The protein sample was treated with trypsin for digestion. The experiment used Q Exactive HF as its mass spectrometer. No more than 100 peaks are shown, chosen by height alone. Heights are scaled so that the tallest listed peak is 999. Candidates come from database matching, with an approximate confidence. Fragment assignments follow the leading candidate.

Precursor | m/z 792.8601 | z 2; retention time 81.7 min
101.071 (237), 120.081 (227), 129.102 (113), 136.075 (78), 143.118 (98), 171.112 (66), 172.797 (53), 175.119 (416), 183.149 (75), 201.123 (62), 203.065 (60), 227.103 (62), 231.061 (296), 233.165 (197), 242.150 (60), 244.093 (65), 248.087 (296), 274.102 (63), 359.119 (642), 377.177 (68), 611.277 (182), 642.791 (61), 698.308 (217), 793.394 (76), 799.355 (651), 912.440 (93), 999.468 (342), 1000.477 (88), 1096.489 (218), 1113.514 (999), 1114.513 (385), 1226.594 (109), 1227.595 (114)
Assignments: 101.071: immonium Q, 120.081: immonium F, 175.119: y1, 201.123: int SL, 203.065: a2, 231.061: b2, 242.150: int QI, 244.093: int DQ, 359.119: b3, 377.177: y3, 611.277: y5, 698.308: y6, 799.355: y7, 912.440: y8, 999.468: y9, 1000.477: y9 iso1, 1096.489: y10-NH3, 1113.514: y10, 1114.513: y10 iso1, 1226.594: y11, 1227.595: y11 iso1
Sequence: DDQINSLTSSFSDR
ID confidence: 99%
Elemental formula: C64H101N19O28 | Theoretical neutral mass: 1583.7063 Da | Bond coverage: 10 of 13 | Termini: one end was not made by the enzyme